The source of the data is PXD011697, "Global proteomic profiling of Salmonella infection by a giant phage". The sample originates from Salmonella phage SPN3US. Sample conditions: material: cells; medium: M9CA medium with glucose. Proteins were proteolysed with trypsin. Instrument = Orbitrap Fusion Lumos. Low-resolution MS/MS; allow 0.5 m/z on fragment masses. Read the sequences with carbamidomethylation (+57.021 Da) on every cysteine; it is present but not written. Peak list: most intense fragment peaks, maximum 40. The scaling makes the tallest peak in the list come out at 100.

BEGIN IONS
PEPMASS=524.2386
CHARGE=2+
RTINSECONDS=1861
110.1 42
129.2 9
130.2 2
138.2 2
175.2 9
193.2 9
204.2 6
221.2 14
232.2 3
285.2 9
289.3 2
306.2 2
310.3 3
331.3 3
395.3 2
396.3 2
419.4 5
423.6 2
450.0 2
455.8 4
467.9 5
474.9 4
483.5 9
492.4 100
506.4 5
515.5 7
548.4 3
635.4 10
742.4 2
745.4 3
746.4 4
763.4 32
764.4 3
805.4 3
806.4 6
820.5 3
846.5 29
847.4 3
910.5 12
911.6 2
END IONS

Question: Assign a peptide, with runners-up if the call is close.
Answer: HM[Oxidation]QSELMR
Confidence in the match: 0.99

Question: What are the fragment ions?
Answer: 175.2 y1, 306.2 y2, 419.4 y3, 548.4 y4, 635.4 y5, 763.4 y6, 910.5 y7, 455.8 y7^2+, 285.2 b2, 742.4 b6, 289.3 y2-NH3, 745.4 y6-H2O, 746.4 y6-NH3, 395.3 b3-H2O, 396.3 b3-NH3, 515.5 parent-H2O^2+, 764.4 y6 isotope, 911.6 y7 isotope